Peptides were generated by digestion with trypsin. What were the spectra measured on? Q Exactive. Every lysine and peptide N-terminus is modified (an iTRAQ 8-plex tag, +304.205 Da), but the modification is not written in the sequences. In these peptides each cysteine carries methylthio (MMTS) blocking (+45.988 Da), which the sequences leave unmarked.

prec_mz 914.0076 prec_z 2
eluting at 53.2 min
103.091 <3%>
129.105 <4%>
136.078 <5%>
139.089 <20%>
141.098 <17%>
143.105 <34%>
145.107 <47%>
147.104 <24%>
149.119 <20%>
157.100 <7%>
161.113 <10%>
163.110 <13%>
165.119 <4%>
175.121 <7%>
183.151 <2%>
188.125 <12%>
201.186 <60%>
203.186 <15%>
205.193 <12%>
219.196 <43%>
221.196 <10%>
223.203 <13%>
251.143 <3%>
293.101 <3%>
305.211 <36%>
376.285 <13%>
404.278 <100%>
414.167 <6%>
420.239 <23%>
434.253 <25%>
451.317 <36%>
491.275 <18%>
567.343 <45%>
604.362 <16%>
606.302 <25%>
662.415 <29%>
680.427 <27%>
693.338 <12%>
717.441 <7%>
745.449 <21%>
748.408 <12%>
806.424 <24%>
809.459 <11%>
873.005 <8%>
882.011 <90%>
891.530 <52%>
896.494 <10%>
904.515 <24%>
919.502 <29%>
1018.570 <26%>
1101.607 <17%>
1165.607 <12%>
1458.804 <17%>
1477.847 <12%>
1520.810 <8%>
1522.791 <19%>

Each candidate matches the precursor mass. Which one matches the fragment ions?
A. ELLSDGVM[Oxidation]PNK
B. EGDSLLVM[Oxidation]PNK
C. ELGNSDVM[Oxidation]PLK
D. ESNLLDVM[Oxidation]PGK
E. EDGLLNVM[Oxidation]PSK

B
Totals of matched b and y ions: 7 for A, 11 for B, 3 for C, 3 for D and 3 for E.

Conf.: 0.99
Assignments:
ion	m/z
tag ion	305.211
b1	434.253
y1	451.317
b2	491.275
b3	606.302
y3	662.415
b4	693.338
y4-CH4SO	745.449
b5	806.424
y4	809.459
p-CH4SO^2	882.011
b6	919.502
b7	1018.570
b8-CH4SO	1101.607
b8	1165.607